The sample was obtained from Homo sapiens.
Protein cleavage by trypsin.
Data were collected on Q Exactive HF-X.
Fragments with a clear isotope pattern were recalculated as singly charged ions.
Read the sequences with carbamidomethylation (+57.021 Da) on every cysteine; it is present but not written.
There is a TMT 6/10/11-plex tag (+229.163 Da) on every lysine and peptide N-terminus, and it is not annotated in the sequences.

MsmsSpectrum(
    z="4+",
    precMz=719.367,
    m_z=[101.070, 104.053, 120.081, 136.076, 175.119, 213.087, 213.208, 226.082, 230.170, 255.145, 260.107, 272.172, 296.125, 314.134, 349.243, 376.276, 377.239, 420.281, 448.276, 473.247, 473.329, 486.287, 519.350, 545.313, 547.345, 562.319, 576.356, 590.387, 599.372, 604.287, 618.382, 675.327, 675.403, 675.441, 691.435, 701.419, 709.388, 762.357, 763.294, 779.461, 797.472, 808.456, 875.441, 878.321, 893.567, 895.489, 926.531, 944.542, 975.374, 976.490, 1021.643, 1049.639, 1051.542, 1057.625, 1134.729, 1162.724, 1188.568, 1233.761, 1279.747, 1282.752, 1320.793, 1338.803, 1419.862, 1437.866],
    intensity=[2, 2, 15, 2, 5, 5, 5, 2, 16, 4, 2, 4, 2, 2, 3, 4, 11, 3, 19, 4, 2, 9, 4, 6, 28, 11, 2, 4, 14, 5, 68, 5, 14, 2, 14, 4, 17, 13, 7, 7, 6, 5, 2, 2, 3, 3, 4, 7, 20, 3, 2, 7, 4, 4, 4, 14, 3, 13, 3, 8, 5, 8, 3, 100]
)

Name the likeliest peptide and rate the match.
QQLPTFLQQMQNPDTLSAMSNPR
ID confidence: 99%

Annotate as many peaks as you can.
175.119 is y1 +R; 272.172 is y2 +P; 473.247 is y4 +SN; 604.287 is y5 +M; 675.327 is y6 +A; 762.357 is y7 +S; 875.441 is y8 +L; 976.490 is y9 +T; 1188.568 is y11 +PD; 486.287 is b2 +QQ; 599.372 is b3 +L; 797.472 is b5 +PT; 944.542 is b6 +F; 1057.625 is b7 +L; 255.145 is y2-NH3; 779.461 is b5-H2O; 926.531 is b6-H2O; 296.125 is int PDT-H2O; 314.134 is int PDT; 101.070 is imm(Q); 104.053 is imm(M); 120.081 is imm(F); 230.170 is tag ion

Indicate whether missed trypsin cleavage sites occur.
Zero missed sites.

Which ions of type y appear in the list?
y1, y2, y4, y5, y6, y7, y8, y9 and y11.

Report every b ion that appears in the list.
b2, b3, b5, b6 and b7.